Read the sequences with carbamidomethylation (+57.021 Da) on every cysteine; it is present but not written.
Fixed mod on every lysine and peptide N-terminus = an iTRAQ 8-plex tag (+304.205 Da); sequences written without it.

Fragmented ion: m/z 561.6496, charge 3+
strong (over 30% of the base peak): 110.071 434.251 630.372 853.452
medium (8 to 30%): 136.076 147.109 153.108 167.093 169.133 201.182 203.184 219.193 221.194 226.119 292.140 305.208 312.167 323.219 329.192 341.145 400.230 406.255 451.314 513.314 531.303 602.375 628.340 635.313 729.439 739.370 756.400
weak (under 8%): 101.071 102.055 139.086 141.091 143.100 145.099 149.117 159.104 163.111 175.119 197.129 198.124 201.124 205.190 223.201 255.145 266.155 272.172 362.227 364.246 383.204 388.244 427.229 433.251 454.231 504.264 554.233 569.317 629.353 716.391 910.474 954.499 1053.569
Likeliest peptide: EPVVTPQDLAGPR (99%)
Mods: only the fixed ones; Molecular formula: C67[13C]7H123N20[15N]O23; Matched intensity: 58%
Annotation: y1+ (175.119), y2+ (272.172), y3+ (329.192), y4+ (400.230), y5+ (513.314), y6+ (628.340), y7+ (756.400), y8+ (853.452), y8++ (427.229), y9+ (954.499), y10+ (1053.569), b1+ (434.251), b2+ (531.303), b3+ (630.372), b4+ (729.439), y2-NH3+ (255.145), y3-NH3+ (312.167), y4-NH3+ (383.204), y7-NH3+ (739.370), a3+ (602.375), internal-PV-CO (169.133), internal-PV (197.129), internal-PQ-CO (198.124), internal-VT (201.124), internal-PQ (226.119), internal-PQD (341.145), internal-PQDL (454.231), immonium Q (101.071), immonium E (102.055)

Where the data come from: The sample material stems from Capra hircus. The sample: strain: Anhui white goat; material: ovary; itraq mix: prepubertal and pubertal ovaries. Proteins were proteolysed with trypsin. Acquisition instrument: Q Exactive HF.